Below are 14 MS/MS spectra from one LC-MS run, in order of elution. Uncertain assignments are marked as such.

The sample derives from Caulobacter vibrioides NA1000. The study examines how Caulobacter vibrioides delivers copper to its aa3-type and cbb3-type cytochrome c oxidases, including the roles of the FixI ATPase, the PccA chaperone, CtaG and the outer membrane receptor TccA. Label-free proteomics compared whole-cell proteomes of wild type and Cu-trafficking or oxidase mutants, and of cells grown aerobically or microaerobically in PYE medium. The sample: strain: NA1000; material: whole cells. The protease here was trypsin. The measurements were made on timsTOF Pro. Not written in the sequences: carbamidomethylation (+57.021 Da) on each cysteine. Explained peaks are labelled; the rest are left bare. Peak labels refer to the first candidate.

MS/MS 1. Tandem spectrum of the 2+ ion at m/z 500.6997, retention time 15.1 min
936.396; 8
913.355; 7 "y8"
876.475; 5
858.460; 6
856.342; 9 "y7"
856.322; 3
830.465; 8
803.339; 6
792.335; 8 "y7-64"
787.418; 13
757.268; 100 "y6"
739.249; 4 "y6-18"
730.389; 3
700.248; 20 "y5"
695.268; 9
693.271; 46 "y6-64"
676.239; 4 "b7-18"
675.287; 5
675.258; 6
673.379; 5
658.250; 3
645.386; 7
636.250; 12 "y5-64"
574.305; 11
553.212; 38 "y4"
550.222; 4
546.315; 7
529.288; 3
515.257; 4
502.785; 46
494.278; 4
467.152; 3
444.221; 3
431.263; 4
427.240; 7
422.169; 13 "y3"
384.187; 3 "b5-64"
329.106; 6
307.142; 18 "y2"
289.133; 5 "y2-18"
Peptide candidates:
* SGVGM[Oxidation]MDCK	probable, 95%
Formula: C37H65N11O15S3 | Source protein: Elongation factor Ts (tsf, B8GWS2) | Location: 16-24 | Organism: Caulobacter vibrioides

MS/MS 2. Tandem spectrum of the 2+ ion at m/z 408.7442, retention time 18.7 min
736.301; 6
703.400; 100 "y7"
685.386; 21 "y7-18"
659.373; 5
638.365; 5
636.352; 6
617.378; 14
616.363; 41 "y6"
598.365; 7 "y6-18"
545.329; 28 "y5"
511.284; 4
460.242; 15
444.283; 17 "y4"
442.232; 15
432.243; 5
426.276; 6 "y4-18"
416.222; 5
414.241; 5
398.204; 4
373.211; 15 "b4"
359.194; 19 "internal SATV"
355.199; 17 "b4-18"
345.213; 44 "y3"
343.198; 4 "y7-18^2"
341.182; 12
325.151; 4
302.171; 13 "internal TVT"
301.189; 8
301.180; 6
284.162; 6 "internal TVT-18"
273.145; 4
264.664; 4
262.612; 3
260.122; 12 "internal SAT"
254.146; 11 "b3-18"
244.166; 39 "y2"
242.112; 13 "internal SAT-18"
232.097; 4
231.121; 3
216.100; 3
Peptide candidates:
* ISATVTPK	secure, 99%
Formula: C36H65N9O12 | Source protein: Outer membrane protein assembly factor BamA (bamA, A0A0H3C9L0) | Location: 162-169 | Organism: Caulobacter vibrioides

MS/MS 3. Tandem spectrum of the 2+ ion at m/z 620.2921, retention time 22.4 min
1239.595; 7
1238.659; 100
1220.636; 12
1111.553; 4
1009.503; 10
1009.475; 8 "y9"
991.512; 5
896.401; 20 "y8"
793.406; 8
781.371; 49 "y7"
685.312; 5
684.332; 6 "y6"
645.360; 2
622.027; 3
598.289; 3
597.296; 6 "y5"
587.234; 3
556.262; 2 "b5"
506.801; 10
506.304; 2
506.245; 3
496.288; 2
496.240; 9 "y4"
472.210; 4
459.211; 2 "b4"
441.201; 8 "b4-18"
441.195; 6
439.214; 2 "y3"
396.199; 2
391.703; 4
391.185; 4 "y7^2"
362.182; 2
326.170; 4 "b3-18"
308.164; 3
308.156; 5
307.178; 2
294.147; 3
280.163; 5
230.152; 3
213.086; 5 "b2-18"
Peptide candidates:
* ETLDPSTGEYK	secure, 99%
Formula: C53H82N12O22 | Source protein: Uncharacterized protein (CCNA_00236, A0A0H3C339) | Location: 51-61 | Organism: Caulobacter vibrioides

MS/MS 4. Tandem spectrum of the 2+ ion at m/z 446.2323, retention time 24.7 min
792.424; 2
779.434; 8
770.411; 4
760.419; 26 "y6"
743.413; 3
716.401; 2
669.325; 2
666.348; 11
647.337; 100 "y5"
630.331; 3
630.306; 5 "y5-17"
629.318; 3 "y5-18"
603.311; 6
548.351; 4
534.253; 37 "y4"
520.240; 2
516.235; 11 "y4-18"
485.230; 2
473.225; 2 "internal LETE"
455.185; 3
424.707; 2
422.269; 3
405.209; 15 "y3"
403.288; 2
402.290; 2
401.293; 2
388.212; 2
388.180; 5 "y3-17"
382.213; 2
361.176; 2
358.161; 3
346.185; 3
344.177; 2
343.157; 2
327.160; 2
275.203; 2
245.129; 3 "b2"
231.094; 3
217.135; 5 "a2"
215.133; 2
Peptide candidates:
* MILETER	secure, 98%
Formula: C37H66N10O13S | Source protein: Acetyltransferase, GNAT family (CCNA_01789, A0A0H3C8U3) | Location: 1-7 | Organism: Caulobacter vibrioides

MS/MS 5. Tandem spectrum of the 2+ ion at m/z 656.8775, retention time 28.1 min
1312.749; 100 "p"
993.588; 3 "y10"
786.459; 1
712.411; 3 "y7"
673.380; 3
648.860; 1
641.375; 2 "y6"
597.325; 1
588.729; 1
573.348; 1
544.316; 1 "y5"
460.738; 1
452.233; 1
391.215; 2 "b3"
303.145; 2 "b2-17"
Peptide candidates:
* YRAPLAPNIAAR	favoured, 80%
* YRAPLAPNLAAR	outside chance, 10%
The I/L forms fit the peaks equally well.

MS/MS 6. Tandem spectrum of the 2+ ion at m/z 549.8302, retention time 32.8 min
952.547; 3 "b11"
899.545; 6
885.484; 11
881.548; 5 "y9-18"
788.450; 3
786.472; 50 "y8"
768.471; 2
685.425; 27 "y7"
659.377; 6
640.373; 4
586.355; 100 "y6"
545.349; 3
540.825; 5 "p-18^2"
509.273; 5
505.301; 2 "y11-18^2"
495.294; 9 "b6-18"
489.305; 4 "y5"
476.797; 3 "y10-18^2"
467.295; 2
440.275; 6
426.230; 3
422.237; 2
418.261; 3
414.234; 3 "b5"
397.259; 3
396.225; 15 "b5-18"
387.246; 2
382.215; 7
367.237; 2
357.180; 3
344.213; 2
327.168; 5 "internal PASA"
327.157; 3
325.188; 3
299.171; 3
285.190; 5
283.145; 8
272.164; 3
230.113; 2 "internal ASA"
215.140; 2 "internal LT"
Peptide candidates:
* AGALTVPASALK	secure, 99%
Formula: C49H87N13O15 | Source protein: Sulfate/thiosulfate import ATP-binding protein CysA (cysA, Q9A7X1) | Location: 254-265 | Organism: Caulobacter vibrioides

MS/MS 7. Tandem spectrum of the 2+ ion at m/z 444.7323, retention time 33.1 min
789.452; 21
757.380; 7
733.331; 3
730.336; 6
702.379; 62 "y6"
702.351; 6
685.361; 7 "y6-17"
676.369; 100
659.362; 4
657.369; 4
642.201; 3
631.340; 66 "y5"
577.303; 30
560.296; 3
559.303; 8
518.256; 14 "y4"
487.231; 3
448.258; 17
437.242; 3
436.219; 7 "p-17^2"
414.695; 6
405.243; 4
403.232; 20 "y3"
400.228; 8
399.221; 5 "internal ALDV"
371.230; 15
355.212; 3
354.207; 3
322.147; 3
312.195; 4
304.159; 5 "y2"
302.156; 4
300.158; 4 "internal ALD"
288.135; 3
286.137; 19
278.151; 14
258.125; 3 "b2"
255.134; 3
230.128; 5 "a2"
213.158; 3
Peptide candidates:
* WALDVER	secure, 99%
Formula: C40H61N11O12 | Source protein: RNA-binding protein, YlxR family (CCNA_00042, A0A0H3C2L2) | Location: 190-196 | Organism: Caulobacter vibrioides
Another precursor seems to contribute: VIVEGLMK (2+), giving 213.158 -> b2, 278.151 -> y2, 448.258 -> y4, 577.303 -> y5, 676.369 -> y6, 789.452 -> y7

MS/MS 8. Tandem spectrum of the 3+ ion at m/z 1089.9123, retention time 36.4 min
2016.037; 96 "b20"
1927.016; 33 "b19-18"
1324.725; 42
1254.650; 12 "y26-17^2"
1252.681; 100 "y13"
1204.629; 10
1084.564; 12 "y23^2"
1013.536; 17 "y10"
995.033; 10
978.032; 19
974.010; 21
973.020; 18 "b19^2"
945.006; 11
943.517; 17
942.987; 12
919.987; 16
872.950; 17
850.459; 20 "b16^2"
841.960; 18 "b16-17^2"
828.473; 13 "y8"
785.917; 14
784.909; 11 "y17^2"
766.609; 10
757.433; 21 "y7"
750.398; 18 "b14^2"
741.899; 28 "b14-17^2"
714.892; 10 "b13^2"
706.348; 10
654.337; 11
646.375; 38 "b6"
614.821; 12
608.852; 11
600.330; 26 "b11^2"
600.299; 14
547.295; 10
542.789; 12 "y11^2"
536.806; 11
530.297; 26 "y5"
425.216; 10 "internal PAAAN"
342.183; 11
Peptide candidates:
* SALAFRPQTQVQTASLSSAAPAAANANLGVAQR	probable, 90%
Formula: C139H231N45O46 | Source protein: Localization factor PodJL (podJ, B8GXA0) | Location: 890-922 | Organism: Caulobacter vibrioides

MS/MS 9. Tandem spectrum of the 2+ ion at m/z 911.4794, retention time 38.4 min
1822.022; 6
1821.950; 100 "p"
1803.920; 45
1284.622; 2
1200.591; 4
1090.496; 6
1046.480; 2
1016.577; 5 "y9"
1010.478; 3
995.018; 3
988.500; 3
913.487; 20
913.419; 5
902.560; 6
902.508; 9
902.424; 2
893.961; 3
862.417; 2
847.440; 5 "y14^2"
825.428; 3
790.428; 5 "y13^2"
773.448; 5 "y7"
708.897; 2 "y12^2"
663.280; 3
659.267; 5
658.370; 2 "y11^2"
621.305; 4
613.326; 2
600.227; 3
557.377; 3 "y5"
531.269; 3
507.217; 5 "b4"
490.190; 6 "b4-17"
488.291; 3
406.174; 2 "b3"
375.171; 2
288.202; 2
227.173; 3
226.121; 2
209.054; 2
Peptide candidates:
* QNYTWLDKDTLLVGR	probable, 90%
Formula: C82H128N22O25 | Source protein: Serine protease, peptidase family S9A (CCNA_03802, A0A0H3CD87) | Location: 206-220 | Organism: Caulobacter vibrioides

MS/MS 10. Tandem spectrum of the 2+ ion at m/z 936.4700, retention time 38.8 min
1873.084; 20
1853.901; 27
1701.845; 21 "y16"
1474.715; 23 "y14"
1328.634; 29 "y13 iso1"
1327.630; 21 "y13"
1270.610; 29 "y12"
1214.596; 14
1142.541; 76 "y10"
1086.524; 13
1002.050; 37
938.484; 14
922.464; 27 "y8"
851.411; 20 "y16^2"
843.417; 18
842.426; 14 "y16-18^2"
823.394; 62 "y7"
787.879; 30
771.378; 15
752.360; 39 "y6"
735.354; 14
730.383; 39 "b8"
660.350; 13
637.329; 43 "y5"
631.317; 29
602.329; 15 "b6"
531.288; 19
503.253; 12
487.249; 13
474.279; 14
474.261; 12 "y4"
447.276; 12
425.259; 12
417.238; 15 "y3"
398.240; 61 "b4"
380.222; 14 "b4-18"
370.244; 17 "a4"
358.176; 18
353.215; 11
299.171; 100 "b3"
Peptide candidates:
* AVQVFGGAGYVADYGIER	secure, 99%
Formula: C85H126N22O26

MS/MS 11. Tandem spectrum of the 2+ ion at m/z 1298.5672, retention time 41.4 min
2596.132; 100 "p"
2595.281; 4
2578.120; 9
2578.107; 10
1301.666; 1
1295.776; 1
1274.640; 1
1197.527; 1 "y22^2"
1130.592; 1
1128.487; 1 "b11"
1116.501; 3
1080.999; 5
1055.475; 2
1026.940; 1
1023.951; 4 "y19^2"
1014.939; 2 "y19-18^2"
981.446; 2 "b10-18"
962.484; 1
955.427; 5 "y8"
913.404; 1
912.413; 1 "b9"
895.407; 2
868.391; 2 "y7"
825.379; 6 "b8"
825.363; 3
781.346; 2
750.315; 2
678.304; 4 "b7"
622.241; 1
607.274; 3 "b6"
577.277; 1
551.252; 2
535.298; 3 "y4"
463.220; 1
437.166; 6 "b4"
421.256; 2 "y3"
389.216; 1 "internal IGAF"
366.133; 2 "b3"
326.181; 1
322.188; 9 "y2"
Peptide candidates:
* DSYAIGAFSSEGNNEVSSDMNVFR	probable, 95%
Formula: C109H162N30O42S | Source protein: TonB-dependent receptor (CCNA_01021, A0A0H3C6A4) | Location: 500-523 | Organism: Caulobacter vibrioides

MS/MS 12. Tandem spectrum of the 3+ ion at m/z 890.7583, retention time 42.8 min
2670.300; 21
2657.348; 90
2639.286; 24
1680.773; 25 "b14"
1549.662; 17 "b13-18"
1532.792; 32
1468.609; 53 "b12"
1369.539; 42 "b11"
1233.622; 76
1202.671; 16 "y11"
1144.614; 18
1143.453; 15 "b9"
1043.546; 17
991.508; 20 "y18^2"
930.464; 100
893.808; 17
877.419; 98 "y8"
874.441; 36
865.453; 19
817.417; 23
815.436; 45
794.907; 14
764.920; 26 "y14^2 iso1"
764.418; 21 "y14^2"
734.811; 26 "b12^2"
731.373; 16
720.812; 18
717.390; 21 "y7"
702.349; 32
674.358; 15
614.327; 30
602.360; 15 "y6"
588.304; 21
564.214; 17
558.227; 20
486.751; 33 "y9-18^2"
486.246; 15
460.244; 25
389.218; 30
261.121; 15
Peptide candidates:
* YDSHWNNPEPEVVLLCDGSGLIR	probable, 90%
Formula: C117H176N32O38S | Source protein: Fumarylacetoacetate hydrolase family protein (xylX, A0A0H3C4T2) | Location: 196-218 | Organism: Caulobacter vibrioides

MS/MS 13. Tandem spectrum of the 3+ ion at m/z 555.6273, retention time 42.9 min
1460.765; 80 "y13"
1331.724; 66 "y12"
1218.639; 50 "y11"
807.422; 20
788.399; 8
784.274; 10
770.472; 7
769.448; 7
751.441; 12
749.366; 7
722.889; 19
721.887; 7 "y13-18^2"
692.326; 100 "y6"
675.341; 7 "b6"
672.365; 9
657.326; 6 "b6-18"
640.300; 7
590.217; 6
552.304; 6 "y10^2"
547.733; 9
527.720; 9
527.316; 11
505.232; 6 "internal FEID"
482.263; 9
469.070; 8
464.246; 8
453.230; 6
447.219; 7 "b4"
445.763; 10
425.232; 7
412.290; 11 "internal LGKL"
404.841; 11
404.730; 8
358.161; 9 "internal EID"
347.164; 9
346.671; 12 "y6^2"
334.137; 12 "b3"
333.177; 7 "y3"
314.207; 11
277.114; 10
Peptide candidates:
* GFEIDLGKLPFDDAK	probable, 90%
Formula: C77H117N17O24 | Source protein: DNA polymerase III subunit alpha (dnaE1, B8GWS6) | Location: 581-595 | Organism: Caulobacter vibrioides

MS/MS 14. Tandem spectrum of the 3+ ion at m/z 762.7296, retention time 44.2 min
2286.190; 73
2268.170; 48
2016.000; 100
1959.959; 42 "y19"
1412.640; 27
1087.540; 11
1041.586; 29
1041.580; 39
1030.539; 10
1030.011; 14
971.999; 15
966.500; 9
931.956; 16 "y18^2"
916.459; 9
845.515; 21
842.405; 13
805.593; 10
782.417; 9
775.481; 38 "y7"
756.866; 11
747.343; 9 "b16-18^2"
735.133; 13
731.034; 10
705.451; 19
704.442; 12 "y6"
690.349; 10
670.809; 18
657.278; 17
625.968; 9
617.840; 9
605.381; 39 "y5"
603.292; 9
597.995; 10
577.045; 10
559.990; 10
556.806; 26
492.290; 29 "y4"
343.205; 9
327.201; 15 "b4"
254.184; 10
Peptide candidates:
* LGVGPSSSHTMGPMTAAVLFIGR	probable, 90%
Formula: C100H164N28O29S2 | Source protein: L-serine dehydratase (CCNA_03206, A0A0H3CB11) | Location: 11-33 | Organism: Caulobacter vibrioides